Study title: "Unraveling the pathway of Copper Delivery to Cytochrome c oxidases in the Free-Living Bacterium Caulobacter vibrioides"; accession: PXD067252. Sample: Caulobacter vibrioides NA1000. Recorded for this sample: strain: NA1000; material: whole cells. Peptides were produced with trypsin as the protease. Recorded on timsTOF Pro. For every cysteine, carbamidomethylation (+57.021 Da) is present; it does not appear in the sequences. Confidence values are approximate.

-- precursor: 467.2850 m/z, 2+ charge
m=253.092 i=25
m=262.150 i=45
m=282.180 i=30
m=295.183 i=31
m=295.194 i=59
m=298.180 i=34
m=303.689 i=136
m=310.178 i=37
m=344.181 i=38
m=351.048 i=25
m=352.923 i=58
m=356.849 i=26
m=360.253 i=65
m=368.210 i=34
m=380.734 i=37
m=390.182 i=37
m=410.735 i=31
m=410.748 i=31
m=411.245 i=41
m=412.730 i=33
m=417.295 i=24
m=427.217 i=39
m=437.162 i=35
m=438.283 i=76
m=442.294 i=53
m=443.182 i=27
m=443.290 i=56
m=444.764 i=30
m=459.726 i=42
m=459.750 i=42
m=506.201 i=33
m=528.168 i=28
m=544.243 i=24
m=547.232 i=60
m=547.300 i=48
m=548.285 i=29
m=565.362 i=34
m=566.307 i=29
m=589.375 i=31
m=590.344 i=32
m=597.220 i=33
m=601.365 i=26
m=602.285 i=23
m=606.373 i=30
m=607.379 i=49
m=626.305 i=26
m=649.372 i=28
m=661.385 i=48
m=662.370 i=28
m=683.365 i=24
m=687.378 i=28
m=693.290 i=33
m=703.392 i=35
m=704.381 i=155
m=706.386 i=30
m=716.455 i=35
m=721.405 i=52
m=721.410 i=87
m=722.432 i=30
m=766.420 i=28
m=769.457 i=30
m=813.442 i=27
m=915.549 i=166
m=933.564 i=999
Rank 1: LVDFKRR
Estimated probability: 90%
Mods: none
Precursor error: -0.1 ppm
Intensity explained: 40%
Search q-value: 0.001
Protein: Large ribosomal subunit protein uL2 (rplB, B8H4D7)
Ions assigned:
y4: 606.373
y5: 721.410
y6++: 410.748
y3-NH3: 442.294
y4-NH3++: 295.183
y5-H2O: 703.392
y5-NH3: 704.381
b3-H2O: 310.178
parent: 933.564